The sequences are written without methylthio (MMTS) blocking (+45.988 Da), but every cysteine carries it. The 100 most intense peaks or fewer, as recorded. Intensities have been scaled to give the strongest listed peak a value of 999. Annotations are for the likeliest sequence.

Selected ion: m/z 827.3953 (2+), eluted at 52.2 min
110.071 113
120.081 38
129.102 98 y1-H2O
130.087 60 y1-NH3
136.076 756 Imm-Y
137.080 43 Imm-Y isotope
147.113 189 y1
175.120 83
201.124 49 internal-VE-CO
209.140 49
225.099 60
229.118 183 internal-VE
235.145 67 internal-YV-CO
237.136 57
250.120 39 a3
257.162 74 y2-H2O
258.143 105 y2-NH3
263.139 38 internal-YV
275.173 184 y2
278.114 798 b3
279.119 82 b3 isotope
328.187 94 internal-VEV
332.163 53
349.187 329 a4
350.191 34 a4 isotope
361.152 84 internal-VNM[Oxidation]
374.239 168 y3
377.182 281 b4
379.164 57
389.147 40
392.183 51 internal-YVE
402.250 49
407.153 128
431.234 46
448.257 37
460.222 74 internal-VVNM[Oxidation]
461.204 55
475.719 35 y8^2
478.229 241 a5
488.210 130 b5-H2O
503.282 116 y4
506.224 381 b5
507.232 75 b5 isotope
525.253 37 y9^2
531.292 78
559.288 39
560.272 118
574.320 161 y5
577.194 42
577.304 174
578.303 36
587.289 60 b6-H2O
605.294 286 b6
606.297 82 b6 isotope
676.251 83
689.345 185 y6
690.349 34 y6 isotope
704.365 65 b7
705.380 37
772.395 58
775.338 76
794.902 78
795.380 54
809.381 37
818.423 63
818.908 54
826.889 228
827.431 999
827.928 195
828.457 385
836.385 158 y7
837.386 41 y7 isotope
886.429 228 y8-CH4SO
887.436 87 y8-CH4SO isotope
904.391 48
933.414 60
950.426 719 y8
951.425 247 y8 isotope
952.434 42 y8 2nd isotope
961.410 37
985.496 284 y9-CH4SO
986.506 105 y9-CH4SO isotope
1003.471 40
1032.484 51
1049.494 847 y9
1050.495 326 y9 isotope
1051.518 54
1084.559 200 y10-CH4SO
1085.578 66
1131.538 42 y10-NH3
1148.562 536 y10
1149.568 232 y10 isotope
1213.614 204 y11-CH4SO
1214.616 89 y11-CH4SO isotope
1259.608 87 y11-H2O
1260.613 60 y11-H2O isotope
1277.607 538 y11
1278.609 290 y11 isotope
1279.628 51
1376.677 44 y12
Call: GGYVEVVNM[Oxidation]DAEVQK, probability 99%
Modifications: oxidation on M9
Molecular formula: C70H112N18O26S
Calculated monoisotopic mass: 1652.7716 Da
Error: +2.7 ppm
Matched intensity: 73%
Source protein: Alanine aminotransferase 1 (Gpt, P25409)
Position in protein: 324-338
Neutral mass: 1652.776 Da
Order not shown by the fragments: G1-Y3

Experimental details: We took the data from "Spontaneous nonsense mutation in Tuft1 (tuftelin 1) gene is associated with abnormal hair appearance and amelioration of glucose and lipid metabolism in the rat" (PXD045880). Taxonomy: Rattus norvegicus. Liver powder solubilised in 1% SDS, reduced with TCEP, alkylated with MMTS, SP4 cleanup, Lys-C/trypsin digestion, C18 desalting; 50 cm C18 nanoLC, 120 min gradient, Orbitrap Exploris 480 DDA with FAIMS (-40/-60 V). The sample: strain: BXH6 recombinant inbred; material: liver; genotype: Tuft1 nonsense mutant. The proteins were cleaved with trypsin. Spectra were acquired by HCD fragmentation; the instrument was Orbitrap Exploris 480.